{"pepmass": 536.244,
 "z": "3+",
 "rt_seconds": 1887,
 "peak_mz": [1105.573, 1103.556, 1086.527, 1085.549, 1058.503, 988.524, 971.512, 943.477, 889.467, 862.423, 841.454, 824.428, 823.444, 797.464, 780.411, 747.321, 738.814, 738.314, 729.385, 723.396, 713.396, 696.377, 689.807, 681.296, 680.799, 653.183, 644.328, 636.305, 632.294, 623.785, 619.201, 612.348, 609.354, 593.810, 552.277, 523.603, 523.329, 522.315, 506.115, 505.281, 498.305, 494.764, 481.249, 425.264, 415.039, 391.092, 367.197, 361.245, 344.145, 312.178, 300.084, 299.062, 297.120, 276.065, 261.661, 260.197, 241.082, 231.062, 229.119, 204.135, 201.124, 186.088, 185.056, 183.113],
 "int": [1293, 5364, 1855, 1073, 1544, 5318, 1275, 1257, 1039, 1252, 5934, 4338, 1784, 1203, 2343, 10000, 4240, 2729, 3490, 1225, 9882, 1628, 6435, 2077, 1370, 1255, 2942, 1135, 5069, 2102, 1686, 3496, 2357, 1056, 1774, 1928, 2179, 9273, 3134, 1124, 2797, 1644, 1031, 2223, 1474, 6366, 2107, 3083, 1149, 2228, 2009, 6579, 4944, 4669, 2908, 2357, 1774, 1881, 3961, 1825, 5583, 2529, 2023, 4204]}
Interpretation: LDDC(cam)DFQTNHTLK (prob. 0.99)
Theoretical neutral mass: 1605.7093 Da
Share of listed intensity explained: 57%
Species: Homo sapiens
Residues the ladder does not order: L12-K13
Peak identities: y(2) +LK (260.197); y(3) +T (361.245); y(4) +H (498.305); y(5) +N (612.348); y(6) +T (713.396); y(7) +Q (841.454); y(8) +F (988.524); y(8)^2 (494.764); y(9) +D (1103.556); y(9)^2 (552.277); y(10)^2 +C(cam) (632.294); y(11)^2 +D (689.807); y(12)^2 +D (747.321); b(2) +LD (229.119); b(3) +D (344.145); b(5) +C(cam)D (619.201); y(7)-18 (823.444); y(7)-17 (824.428); y(9)-18 (1085.549); y(9)-17 (1086.527); y(10)-17^2 (623.785); y(11)-18^2 (680.799); y(11)-17^2 (681.296); y(12)-18^2 (738.314); y(12)-17^2 (738.814); a(2) (201.124); int. DD (231.062); int. DC(cam) (276.065); int. DDC(cam) (391.092)

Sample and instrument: Species sampled: Homo sapiens. Peptides were produced with trypsin as the protease. The instrument was Q Exactive, and the fragmentation method was HCD.